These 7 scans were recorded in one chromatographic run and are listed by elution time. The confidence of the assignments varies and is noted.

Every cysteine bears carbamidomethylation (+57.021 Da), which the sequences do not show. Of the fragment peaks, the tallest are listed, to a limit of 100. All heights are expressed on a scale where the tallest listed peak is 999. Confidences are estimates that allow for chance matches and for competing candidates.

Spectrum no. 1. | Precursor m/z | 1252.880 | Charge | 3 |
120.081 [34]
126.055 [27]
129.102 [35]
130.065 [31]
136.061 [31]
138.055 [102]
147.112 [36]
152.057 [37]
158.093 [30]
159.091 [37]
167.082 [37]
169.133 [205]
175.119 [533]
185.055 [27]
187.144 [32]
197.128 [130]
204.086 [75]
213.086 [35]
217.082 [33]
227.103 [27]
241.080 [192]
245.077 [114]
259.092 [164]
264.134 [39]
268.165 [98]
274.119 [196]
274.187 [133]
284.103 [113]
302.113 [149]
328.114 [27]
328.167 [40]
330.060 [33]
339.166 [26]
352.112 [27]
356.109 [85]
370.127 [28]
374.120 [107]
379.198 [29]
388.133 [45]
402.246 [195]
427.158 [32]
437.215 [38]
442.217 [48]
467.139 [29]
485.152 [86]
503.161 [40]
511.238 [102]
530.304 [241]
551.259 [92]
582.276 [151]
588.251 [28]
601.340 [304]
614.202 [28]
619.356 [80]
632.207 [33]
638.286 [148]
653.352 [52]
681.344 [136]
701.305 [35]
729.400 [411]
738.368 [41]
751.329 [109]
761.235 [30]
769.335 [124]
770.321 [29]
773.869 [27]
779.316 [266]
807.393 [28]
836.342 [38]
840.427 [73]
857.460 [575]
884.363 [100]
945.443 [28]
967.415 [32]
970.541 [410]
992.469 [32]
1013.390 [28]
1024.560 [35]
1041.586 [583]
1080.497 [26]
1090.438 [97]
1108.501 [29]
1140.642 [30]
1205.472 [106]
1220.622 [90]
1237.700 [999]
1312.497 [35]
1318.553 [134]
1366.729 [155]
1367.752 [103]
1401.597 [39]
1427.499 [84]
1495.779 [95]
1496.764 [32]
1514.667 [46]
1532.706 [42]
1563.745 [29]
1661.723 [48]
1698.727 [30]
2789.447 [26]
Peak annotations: y1-NH3 at 158.093, internal-PV-CO at 169.133, y1 at 175.119, internal-PV at 197.128, internal-ED-CO at 217.082, internal-EP at 227.103, internal-EE-H2O at 241.080, internal-ED at 245.077, internal-EE at 259.092, internal-PVA at 268.165, y2 at 274.187, b3 at 328.167, internal-EED-H2O at 356.109, internal-EEE-H2O at 370.127, internal-EED at 374.120, internal-EEE at 388.133, y3 at 402.246, b4 at 442.217, internal-EEDE at 503.161, b5-H3PO4 at 511.238, y4 at 530.304, b6-H3PO4 at 582.276, y5 at 601.340, y11++ at 619.356, b7-H3PO4 at 681.344, y6 at 729.400, b8-H3PO4 at 738.368, a7 at 751.329, b7 at 779.316, b8 at 836.342, y7-NH3 at 840.427, y7 at 857.460, y8 at 970.541, y9-NH3 at 1024.560, y9 at 1041.586, b11-H3PO4 at 1090.438, y10 at 1140.642, b12-H3PO4 at 1205.472, y11 at 1237.700, b13-H3PO4 at 1318.553, y12 at 1366.729, b26-H3PO4++ at 1401.597, y13 at 1495.779, b16-H3PO4 at 1661.723
Best hit: RGNNS[Phospho]AVGS[Phospho]NADLTIEEDEEEEPVALQQAQQVR (firm, 99%)
Mods: phosphorylation on S5 and phosphorylation on S9

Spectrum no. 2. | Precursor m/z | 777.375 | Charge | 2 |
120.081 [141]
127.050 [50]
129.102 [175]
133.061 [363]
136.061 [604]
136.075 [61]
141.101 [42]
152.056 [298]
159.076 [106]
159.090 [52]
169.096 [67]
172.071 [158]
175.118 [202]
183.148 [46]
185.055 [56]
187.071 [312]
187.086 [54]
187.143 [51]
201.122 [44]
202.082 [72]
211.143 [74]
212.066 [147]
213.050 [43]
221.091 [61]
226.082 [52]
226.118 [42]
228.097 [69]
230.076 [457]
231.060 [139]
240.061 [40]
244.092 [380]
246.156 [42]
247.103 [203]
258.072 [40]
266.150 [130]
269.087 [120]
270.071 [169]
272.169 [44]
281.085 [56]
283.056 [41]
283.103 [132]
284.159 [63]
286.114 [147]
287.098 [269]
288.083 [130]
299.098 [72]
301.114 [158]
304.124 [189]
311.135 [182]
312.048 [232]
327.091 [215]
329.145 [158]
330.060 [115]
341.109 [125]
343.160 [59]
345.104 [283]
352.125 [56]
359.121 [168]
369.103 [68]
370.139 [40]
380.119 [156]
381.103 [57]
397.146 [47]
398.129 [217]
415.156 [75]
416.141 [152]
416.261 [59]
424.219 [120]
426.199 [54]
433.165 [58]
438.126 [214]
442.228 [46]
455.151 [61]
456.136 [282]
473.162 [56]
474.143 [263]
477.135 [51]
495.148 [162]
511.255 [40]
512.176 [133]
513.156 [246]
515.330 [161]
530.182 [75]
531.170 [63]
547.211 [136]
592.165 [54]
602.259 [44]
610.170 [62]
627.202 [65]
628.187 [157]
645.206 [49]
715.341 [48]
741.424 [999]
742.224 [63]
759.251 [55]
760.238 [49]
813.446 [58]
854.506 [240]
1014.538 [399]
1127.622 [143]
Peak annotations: b2 at 159.076, y1 at 175.118, b3-H3PO4 at 228.097, y2 at 246.156, b4-H3PO4 at 329.145, y4 at 416.261, b5-H3PO4 at 442.228, y5 at 515.330, b6-H3PO4 at 602.259, b7-H3PO4 at 715.341, y7 at 741.424, y8 at 854.506, y9 at 1014.538, y10 at 1127.622
Best hit: SAS[Phospho]TLCLPEVGLAR (fair, 65%) / SAST[Phospho]LCLPEVGLAR (speculative, 15%) / S[Phospho]ASTLCLPEVGLAR (speculative, 15%)

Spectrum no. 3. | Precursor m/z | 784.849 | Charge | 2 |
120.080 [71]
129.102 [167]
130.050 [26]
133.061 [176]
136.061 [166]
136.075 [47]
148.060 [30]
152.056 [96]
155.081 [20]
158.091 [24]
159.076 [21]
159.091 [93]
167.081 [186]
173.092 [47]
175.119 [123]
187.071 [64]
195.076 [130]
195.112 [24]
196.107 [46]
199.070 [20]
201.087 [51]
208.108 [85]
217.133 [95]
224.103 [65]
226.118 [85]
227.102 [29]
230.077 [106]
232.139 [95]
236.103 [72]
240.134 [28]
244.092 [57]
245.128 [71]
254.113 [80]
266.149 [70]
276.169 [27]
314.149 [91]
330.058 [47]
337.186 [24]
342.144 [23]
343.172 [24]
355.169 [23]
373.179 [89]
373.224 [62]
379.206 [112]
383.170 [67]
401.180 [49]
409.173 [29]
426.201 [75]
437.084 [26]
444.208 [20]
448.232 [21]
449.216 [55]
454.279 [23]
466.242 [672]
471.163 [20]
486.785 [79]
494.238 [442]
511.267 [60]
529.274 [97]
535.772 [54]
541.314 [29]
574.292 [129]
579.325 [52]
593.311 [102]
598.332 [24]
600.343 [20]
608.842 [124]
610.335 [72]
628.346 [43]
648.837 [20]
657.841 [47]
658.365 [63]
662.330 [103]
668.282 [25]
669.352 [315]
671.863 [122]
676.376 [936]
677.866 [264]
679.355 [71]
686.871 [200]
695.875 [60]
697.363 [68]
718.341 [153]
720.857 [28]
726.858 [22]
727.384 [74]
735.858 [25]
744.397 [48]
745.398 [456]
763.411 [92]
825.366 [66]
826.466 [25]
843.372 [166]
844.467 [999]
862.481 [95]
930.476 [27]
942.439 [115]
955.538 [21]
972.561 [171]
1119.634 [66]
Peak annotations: imm(F) at 120.080, y1-NH3 at 158.091, y1 at 175.119, internal-PF-CO at 217.133, y2 at 232.139, internal-PF at 245.128, b3-H3PO4 at 254.113, internal-FK at 276.169, internal-PFK at 373.224, y3 at 379.206, b4-H3PO4 at 401.180, y4-H2O at 448.232, y4-NH3 at 449.216, y4 at 466.242, y9-H3PO4++ at 486.785, b5-H3PO4 at 529.274, y9++ at 535.772, y5 at 579.325, y11-H3PO4++ at 608.842, b6-H3PO4 at 628.346, y11-H2O++ at 648.837, y11++ at 657.841, y6-H2O at 658.365, y6 at 676.376, precursor-H3PO4++ at 735.858, y7-H3PO4 at 745.398, y7-H2O at 825.366, y7 at 843.372, y8-H3PO4 at 844.467, y8 at 942.439, y9-H3PO4 at 972.561, y10-H3PO4 at 1119.634
Best hit: SS[Phospho]PFKVS[Phospho]PLSFGR (good, 85%) / S[Phospho]SPFKVS[Phospho]PLSFGR (speculative, 10%)
Mods: phosphorylation on S2 and phosphorylation on S7

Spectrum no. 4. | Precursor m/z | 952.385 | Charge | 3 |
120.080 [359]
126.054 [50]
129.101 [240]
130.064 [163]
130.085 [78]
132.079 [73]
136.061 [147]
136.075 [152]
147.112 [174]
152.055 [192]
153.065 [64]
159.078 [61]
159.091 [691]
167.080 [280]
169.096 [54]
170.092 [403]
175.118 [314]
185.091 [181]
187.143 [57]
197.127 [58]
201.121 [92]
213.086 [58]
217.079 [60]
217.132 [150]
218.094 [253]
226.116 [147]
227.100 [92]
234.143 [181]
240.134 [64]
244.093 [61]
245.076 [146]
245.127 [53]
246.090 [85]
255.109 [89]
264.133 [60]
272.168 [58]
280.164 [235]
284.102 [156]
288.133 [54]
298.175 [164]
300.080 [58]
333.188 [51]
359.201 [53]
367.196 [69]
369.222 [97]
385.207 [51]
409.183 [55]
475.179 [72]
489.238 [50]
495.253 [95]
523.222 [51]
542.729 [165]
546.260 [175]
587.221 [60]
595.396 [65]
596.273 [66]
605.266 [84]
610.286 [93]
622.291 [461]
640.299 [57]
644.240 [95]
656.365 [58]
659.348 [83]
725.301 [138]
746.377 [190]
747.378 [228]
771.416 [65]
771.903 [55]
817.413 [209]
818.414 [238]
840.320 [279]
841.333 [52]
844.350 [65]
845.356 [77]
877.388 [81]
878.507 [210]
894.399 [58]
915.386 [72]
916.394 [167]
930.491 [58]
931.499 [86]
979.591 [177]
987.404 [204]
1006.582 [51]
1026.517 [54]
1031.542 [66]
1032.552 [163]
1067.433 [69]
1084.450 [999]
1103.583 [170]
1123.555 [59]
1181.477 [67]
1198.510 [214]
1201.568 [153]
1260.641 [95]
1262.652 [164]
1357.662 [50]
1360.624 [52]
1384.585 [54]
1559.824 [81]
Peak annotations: imm(F) at 120.080, y1-H2O at 129.101, y1-NH3 at 130.085, y1 at 147.112, imm(W) at 159.091, y2 at 234.143, internal-PFDD at 475.179, y4 at 495.253, y9++ at 542.729, y5 at 610.286, b6-H3PO4 at 640.299, y6 at 725.301, y7 at 840.320, y8 at 987.404, y9-NH3 at 1067.433, y9 at 1084.450, y10-NH3 at 1181.477, y10 at 1198.510, y11 at 1384.585
Best hit: TS[Phospho]QQNVSNASEGSTWNPFDDDNFSK (speculative, 35%) / T[Phospho]SQQNVSNASEGSTWNPFDDDNFSK (speculative, 20%) / TSQQNVS[Phospho]NASEGSTWNPFDDDNFSK (speculative, 10%) / TSQQNVSNAS[Phospho]EGSTWNPFDDDNFSK (speculative, 10%)

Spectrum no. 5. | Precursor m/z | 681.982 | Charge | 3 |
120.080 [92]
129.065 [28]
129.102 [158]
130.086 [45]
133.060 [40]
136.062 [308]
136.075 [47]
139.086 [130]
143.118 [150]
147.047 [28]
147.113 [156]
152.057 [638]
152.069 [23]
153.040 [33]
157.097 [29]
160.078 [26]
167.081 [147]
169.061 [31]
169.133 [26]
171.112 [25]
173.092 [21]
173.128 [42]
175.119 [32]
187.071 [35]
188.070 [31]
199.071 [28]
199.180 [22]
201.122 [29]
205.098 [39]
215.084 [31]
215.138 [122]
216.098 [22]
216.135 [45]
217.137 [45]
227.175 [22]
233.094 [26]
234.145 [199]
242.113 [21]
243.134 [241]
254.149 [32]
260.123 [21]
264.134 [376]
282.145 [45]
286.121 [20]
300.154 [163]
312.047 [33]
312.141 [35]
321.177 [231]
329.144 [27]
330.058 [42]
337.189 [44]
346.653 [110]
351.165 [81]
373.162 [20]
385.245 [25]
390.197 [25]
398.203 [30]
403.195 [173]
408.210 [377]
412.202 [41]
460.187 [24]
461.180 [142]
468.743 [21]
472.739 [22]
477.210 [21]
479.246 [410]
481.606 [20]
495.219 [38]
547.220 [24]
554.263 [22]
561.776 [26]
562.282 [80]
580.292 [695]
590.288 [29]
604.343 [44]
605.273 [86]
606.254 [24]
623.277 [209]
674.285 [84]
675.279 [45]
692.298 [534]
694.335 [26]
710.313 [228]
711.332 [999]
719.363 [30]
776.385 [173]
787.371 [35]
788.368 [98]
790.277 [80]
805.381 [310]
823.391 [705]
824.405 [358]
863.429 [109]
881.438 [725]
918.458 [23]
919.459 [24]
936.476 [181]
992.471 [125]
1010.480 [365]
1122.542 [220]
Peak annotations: y1-H2O at 129.102, y1-NH3 at 130.086, internal-GI-CO at 143.118, y1 at 147.113, b2-H3PO4 at 167.081, internal-EG-H2O at 169.061, internal-GI at 171.112, internal-TA at 173.092, internal-SL-CO at 173.128, internal-EG at 187.071, internal-LL-CO at 199.180, internal-SL at 201.122, internal-MT-CO at 205.098, internal-MT-H2O at 215.084, internal-LE-CO at 215.138, internal-SQ at 216.098, y2-H2O at 216.135, internal-LL at 227.175, internal-MT at 233.094, y2 at 234.145, internal-PSG at 242.113, internal-LE at 243.134, internal-TAS at 260.123, b3-H3PO4 at 264.134, internal-PPS at 282.145, internal-LEG at 300.154, y3 at 321.177, internal-PSGS at 329.144, b4-H3PO4 at 351.165, y4-H2O at 390.197, y4 at 408.210, y5 at 479.246, b6-H3PO4 at 495.219, y11++ at 562.282, y6 at 580.292, b7-H3PO4 at 623.277, b8-H3PO4 at 710.313, y7 at 711.332, b8-H2O at 790.277, b9-H3PO4 at 823.391, y9-H2O at 863.429, y9 at 881.438, b10-H3PO4 at 936.476, y10-H2O at 992.471, y10 at 1010.480, b12-H3PO4 at 1122.542
Best hit: S[Phospho]PPSGSQSLLEGIMTASSSK (good, 90%)
Mods: phosphorylation on S1

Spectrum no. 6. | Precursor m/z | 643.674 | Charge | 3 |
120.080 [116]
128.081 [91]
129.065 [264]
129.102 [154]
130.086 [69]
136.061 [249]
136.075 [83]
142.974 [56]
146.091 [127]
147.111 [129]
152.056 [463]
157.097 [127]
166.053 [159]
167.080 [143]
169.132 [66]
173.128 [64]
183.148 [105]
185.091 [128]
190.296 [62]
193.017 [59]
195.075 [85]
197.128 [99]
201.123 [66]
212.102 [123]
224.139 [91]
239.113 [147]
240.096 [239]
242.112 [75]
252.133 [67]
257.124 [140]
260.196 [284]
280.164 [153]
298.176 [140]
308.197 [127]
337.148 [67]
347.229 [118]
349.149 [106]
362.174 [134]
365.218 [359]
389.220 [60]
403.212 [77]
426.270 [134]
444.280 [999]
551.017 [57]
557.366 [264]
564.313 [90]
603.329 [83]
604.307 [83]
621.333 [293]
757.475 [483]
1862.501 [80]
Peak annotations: y1-H2O at 129.102, y1-NH3 at 130.086, y1 at 147.111, internal-PS-CO at 157.097, internal-PS-H2O at 167.080, internal-SL-CO at 173.128, internal-PS at 185.091, internal-SL at 201.123, b2-H2O at 239.113, b2-NH3 at 240.096, internal-GPS at 242.112, b2 at 257.124, y2 at 260.196, internal-SLP-H2O at 280.164, internal-SLP at 298.176, internal-PPL at 308.197, b3-NH3 at 337.148, y3 at 347.229, internal-PPLG at 365.218, y4-H2O at 426.270, y4 at 444.280, y5 at 557.366, b5 at 564.313, b6-H2O at 603.329, b6-NH3 at 604.307, b6 at 621.333, y7 at 757.475
Best hit: QQPPLGPSS[Phospho]SLLSLPSLK (tentative, 45%) / QQPPLGPSSS[Phospho]LLSLPSLK (speculative, 30%) / QQPPLGPS[Phospho]SSLLSLPSLK (speculative, 20%)

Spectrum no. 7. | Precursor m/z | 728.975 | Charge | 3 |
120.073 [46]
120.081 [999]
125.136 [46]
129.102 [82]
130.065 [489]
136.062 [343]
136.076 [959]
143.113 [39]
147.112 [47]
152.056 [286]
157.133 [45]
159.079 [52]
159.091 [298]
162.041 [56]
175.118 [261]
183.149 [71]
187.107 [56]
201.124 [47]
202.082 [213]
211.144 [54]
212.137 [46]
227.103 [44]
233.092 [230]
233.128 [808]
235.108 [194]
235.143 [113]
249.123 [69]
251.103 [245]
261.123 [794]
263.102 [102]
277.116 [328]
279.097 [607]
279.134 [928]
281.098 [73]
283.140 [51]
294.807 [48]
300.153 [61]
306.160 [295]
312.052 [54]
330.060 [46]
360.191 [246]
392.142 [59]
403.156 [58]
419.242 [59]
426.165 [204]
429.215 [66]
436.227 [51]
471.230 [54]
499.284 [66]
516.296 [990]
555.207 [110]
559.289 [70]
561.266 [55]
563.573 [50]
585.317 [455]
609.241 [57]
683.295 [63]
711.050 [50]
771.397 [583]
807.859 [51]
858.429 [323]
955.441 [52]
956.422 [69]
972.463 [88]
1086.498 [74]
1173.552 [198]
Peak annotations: imm(F) at 120.081, imm(Y) at 136.076, imm(W) at 159.091, y1 at 175.118, internal-PI-CO at 183.149, internal-VS at 187.107, internal-SN at 202.082, internal-PI at 211.144, internal-EP at 227.103, internal-PY-CO at 233.128, internal-DF-CO at 235.108, internal-FE-CO at 249.123, a2 at 251.103, internal-PY at 261.123, internal-DF at 263.102, internal-FE at 277.116, b2 at 279.097, y2 at 306.160, internal-PYV at 360.191, internal-SNNS at 403.156, y3 at 419.242, b3 at 426.165, y4 at 516.296, b4 at 555.207, internal-PYVSN at 561.266, y5-H3PO4 at 585.317, y5 at 683.295, y6-H3PO4 at 771.397, y7-H3PO4 at 858.429, y8-H3PO4 at 972.463, y10-H3PO4 at 1173.552
Best hit: YDFEPYVSNNSWS[Phospho]PIMR (firm, 99%)
Mods: phosphorylation on S13

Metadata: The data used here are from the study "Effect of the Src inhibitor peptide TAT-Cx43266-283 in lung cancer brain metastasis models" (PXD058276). The specimen is from Mus musculus. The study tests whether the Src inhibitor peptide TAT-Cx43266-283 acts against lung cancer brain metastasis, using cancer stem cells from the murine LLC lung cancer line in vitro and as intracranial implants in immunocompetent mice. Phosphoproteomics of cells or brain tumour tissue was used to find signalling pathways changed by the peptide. Recorded for this sample: extract: phosphopeptides (titanium dioxide enrichment). Proteins were digested with trypsin. Spectra were acquired on Q Exactive.